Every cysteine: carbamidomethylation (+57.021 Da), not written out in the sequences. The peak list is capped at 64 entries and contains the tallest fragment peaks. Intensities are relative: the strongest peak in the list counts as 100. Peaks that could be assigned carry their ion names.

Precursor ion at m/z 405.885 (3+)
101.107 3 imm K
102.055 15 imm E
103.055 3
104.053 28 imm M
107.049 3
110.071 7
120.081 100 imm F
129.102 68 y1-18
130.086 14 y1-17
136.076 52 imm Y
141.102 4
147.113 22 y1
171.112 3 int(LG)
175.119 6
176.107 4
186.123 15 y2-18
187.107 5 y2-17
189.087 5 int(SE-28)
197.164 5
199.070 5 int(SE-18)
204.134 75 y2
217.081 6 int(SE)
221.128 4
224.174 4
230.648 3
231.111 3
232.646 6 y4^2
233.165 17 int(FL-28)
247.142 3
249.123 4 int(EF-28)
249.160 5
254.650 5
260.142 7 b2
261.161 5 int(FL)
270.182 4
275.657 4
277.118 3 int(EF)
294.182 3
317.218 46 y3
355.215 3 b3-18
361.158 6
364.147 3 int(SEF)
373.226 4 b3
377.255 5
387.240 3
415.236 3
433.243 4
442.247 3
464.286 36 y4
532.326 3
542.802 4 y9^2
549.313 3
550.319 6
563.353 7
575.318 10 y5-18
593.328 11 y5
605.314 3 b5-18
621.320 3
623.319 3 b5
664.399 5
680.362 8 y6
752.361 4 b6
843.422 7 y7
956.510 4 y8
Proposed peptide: MKLYSEFLGK
Match confidence: almost certain
PTMs: none
Matched intensity: 83%
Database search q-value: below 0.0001
Neutral mass: 1214.633 Da

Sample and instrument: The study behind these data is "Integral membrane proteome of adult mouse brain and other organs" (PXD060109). Origin (species): Mus musculus. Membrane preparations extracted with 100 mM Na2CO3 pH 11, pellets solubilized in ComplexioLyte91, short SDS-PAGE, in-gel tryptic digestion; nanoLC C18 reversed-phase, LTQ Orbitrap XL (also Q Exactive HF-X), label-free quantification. Sample details: genotype: wild type; material: bladder; extract: integral membrane fraction (carbonate-extracted); time: adult. Proteins were subjected to digestion with trypsin.